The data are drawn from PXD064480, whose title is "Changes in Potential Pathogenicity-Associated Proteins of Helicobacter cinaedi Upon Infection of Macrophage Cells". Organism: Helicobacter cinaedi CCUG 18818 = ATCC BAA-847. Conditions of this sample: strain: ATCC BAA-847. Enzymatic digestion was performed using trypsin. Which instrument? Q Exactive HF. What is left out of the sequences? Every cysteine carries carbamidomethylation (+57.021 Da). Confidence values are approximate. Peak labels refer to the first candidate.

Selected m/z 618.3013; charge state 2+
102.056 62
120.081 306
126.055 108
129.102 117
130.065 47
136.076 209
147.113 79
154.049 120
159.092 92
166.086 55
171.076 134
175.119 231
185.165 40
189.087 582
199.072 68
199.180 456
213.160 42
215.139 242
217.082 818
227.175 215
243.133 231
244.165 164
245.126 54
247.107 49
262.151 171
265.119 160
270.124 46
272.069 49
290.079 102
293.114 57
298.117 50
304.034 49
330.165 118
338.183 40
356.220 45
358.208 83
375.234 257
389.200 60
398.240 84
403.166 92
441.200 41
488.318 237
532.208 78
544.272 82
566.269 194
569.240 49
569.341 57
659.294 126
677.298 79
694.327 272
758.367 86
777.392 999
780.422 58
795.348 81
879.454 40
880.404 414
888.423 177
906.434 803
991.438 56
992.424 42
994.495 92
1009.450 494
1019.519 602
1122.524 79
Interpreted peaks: 777.392 y6 | 217.082 b2 | 906.434 y7 | 1019.519 y8 | 189.087 a2 | 199.180 int(IL-28) | 375.234 y3 | 215.139 int(EL-28) | 488.318 y4 | 243.133 int(EL) | 175.119 y1 | 227.175 int(IL) | 566.269 y9-17^2 | 888.423 y7-18 | 262.151 y2 | 330.165 b3 | 290.079 int(EC) | 403.166 int(LEC) | 358.208 y3-17 | 532.208 int(ELEC) | 199.072 b2-18 | 102.056 Imm-E | 389.200 y6^2 | 245.126 y2-17 | 272.069 int(EC-18) | 356.220 int(EIL) | 441.200 b4-18
Candidates, best first:
#1 SELECEILSR - confident
Mods: only the fixed ones; Molecular formula: C50H86N14O20S; Mass error: +1.4 ppm; Bonds covered: 7 of 9; Protein: Polyribonucleotide nucleotidyltransferase (pnp, A0AAI8MHJ3); Residues: 685-694; Order taken from the database: S1-E2, C5-E6